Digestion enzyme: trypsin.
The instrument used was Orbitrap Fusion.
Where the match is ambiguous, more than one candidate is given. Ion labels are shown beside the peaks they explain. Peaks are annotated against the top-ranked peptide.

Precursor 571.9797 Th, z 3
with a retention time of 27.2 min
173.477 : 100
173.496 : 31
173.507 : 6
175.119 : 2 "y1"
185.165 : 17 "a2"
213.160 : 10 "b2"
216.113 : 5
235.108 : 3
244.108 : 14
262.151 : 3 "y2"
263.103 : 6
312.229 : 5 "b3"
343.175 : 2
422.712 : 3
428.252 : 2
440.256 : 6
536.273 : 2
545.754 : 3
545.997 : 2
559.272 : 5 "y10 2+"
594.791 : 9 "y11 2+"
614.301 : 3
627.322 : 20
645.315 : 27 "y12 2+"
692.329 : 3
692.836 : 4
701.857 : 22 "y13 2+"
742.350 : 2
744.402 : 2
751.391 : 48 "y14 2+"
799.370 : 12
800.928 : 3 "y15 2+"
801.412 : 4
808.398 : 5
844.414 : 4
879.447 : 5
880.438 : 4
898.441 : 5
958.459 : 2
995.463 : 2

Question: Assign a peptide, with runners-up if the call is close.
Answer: LVVITAGARQQEGESR
Conf.: secure

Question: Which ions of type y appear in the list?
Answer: y1, y2, y10, y11, y12, y13, y14 and y15.

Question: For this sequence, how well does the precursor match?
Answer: From the calculated m/z, 571.9796, an error of +0.2 ppm follows.